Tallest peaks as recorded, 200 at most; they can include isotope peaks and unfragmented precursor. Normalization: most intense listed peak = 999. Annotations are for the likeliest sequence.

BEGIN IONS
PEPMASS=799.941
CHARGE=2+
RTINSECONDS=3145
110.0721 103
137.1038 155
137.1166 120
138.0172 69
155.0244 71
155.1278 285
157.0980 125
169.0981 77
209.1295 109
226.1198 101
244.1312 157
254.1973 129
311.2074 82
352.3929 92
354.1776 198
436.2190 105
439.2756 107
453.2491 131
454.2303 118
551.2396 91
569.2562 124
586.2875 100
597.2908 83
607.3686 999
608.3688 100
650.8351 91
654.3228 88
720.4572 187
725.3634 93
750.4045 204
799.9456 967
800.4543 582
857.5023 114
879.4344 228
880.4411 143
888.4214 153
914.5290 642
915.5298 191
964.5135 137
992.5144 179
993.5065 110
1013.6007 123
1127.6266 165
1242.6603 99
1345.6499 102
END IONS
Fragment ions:
- 110.07: imm(H)
- 137.12: y1-18
- 155.13: y1
- 157.10: b2
- 169.10: internal-PA
- 226.12: b3-18
- 244.13: b3
- 254.20: y2
- 354.18: internal-PAGGA
- 439.28: y5
- 453.25: internal-PAGGAV
- 454.23: b5-18
- 569.26: b6-17
- 586.29: b6
- 607.37: y7
- 608.37: y7 M+1
- 720.46: y8
- 750.40: y16^2+
- 799.95: p^2+
- 800.45: p^2+ M+1
- 857.50: y9
- 879.43: b9
- 880.44: b9 M+1
- 914.53: y10
- 915.53: y10 M+1
- 992.51: b10
- 1013.60: y11
- 1127.63: y12
- 1242.66: y13
Peptide: VGSLDNVGHLPAGGAVK[Label:13C(6)15N(2)] (99%)
PTMs: a heavy SILAC label on K17
Chemical formula: C63[13C]6H115N19[15N]2O22
Share of listed intensity explained: 81%
Protein match: Microtubule-associated protein 4 (MAP4, P27816)

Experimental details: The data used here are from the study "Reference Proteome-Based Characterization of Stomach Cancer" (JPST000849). The sample analysed here came from Homo sapiens. Conditions of this sample: strain: SNU-16; material: cells; health: stomach cancer; fraction: fraction 6. Proteins were subjected to digestion with trypsin. Instrument and fragmentation method: Q Exactive, HCD.